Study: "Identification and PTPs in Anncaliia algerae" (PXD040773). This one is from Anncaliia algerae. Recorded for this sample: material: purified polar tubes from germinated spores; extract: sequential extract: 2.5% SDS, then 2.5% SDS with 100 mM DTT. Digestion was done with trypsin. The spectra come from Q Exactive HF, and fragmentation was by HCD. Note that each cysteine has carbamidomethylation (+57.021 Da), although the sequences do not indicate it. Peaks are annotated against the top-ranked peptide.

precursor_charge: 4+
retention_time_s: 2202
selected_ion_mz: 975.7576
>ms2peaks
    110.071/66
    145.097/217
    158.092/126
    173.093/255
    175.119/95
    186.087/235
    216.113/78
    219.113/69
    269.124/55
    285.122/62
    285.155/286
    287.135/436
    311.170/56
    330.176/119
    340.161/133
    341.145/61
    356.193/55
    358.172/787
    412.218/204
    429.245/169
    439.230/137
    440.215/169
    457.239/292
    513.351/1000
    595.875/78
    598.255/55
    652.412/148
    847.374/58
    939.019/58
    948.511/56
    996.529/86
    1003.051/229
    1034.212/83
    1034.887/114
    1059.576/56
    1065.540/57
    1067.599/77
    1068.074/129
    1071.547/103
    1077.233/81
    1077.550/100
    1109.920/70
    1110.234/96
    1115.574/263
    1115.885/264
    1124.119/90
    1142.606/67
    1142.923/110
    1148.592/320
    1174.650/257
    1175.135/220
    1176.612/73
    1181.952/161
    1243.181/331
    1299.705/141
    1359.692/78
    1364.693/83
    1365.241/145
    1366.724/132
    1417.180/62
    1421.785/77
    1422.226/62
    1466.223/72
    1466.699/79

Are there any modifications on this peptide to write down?
Modifications to report: none.

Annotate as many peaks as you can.
y1 at 175.119; y4 at 513.351; y10^2+ at 595.875; y11^2+ at 652.412; y16^2+ at 939.019; y18^2+ at 1003.051; y20^2+ at 1124.119; y21^2+ at 1174.650; y22^2+ at 1243.181; y23^2+ at 1299.705; y24^2+ at 1365.241; y25^2+ at 1421.785; y28^3+ at 1034.212; y29^3+ at 1077.233; y30^3+ at 1115.574; y31^3+ at 1148.592; b2 at 173.093; b3 at 287.135; b4 at 358.172; b5 at 457.239; y1-NH3 at 158.092; b3-H2O at 269.124; b4-H2O at 340.161; b4-NH3 at 341.145; b5-H2O at 439.230; b5-NH3 at 440.215; a2 at 145.097; a4 at 330.176; a5 at 429.245; internal AN at 186.087; internal NAV at 285.155; internal ANAV at 356.193; imm H at 110.071

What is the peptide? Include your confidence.
TANAVVDENGSIMIHTLEGAMNAQEIPIRPVDKPLR (confidence 98%)